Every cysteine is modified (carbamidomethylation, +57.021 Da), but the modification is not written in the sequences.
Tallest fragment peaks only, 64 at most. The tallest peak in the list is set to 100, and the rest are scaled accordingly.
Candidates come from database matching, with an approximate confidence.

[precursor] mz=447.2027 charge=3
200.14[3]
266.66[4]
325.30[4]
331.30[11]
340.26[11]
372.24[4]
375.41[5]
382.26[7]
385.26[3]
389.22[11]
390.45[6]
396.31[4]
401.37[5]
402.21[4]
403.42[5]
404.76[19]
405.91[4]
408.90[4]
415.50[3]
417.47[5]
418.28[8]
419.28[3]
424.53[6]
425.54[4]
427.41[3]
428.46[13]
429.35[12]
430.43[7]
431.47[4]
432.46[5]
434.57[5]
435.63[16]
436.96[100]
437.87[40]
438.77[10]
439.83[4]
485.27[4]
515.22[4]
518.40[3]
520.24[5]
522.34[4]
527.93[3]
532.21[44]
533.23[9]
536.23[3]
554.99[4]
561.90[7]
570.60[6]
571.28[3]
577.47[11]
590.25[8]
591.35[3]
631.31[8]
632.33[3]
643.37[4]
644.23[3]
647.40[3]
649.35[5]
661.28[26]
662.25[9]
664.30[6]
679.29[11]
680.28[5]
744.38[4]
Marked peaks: 418.28 is y3, 532.21 is y4, 679.29 is y5, 340.26 is y5^2, 200.14 is b2, 590.25 is b5, 661.28 is b6, 404.76 is b7^2, 515.22 is y4-NH3, 331.30 is b6^2 or y5-H2O^2, 419.28 is y3 iso1, 533.23 is y4 iso1, 591.35 is b5 iso1, 662.25 is b6 iso1, 680.28 is y5 iso1
Call: AQFENAFNNER
Confidence in the match: 99%
Modified residues: none; Intensity explained: 31%; Backbone bonds with an ion: 5 of 10; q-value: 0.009; Neutral mass: 1338.586 Da; Order taken from the database: A1-Q2, F3-N5, N9-R11

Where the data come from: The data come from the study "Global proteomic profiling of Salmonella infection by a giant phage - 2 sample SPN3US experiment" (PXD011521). Protein cleavage by trypsin. The mass spectrometer was LTQ Orbitrap Velos. The fragment scans are low resolution (about ±0.5 m/z).